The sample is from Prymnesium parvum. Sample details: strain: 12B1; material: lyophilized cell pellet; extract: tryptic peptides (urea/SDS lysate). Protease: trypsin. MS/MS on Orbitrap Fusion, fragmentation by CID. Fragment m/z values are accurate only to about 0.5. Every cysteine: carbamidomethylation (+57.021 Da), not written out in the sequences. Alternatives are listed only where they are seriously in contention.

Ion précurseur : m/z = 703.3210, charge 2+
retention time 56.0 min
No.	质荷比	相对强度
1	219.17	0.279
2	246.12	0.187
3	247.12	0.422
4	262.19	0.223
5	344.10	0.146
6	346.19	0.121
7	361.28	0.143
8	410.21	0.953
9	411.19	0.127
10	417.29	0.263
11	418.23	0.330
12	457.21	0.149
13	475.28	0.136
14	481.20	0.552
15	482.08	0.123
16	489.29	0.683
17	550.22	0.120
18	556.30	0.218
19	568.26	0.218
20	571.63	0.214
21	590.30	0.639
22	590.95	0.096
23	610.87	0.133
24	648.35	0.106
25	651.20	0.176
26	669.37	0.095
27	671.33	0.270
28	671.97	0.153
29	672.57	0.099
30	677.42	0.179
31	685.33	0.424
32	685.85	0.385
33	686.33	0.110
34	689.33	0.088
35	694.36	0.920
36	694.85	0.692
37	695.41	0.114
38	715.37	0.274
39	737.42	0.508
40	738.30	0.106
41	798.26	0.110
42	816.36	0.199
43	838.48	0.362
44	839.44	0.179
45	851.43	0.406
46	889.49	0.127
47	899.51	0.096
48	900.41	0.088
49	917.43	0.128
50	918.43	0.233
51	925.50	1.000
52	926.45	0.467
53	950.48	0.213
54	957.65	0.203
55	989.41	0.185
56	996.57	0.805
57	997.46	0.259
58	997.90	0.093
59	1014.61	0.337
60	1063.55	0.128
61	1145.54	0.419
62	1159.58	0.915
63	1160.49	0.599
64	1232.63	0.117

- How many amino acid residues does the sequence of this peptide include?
  Residue count: 12.

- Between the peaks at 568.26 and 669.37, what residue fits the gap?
  A difference of 101.11 is observed; it matches threonine (T), residue mass 101.05.

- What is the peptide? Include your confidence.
  M[+15.9949]VYASTFTQDAR
Est. probability: 0.99

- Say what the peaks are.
  219.17: a2; 246.12: y2; 247.12: b2; 361.28: y3; 410.21: b3; 411.19: b3 isotope; 481.20: b4; 482.08: b4 isotope; 489.29: y4; 550.22: b5-H2O; 568.26: b5; 590.30: y5; 669.37: b6; 694.36: parent-H2O²⁺; 737.42: y6; 738.30: y6 isotope; 816.36: b7; 838.48: y7; 839.44: y7 isotope; 889.49: a8; 899.51: b8-H2O; 917.43: b8; 925.50: y8; 926.45: y8 isotope; 996.57: y9; 997.46: y9 isotope; 1159.58: y10

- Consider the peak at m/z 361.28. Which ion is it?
  m/z 361.28 is labelled y3, which refers to the last 3 residues (DAR), charge 1+.

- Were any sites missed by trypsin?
  No missed sites.